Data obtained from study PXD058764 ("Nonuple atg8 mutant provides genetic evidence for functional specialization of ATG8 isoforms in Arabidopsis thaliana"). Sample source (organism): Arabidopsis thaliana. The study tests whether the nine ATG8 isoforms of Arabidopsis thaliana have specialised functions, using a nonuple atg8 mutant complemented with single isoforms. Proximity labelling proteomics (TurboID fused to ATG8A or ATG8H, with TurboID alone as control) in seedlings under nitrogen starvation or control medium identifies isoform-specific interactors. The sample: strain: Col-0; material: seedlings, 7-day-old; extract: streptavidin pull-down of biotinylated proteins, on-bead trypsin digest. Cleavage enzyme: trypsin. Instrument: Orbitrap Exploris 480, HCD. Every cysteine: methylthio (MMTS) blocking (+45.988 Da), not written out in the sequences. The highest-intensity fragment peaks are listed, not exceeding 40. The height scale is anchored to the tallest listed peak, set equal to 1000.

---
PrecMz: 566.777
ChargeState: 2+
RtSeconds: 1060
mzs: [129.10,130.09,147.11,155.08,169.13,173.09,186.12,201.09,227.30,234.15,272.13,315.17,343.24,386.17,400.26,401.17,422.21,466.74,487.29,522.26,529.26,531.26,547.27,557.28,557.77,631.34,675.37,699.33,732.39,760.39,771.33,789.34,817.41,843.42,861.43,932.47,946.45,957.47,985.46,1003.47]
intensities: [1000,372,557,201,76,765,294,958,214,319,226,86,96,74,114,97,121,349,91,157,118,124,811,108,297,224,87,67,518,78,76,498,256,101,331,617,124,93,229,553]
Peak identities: y1 +K (147.11), y2 +S (234.15), y5 +PSE (547.27), y6 +K (675.37), y7 +G (732.39), y8 +E (861.43), y9 +A (932.47), y9²⁺ (466.74), y10²⁺ +E (531.26), b2 +AE (201.09), b3 +A (272.13), b4 +E (401.17), y1-H2O (129.10), y1-NH3 (130.09), y5-H2O (529.26), y8-H2O (843.42), y8-H2O²⁺ (422.21), y10-H2O²⁺ (522.26), a2 (173.09), parent-H2O²⁺ (557.77), int. GK (186.12), int. EGK (315.17)
Proposed sequence: AEAEGKPSESK
How sure: secure
Monoisotopic mass: 1131.5408 Da
Backbone bonds with an ion: 8 of 10
Observed mass: 1131.539 Da
Specificity: one end was not made by the enzyme
Stretches of unproven order: P7-E9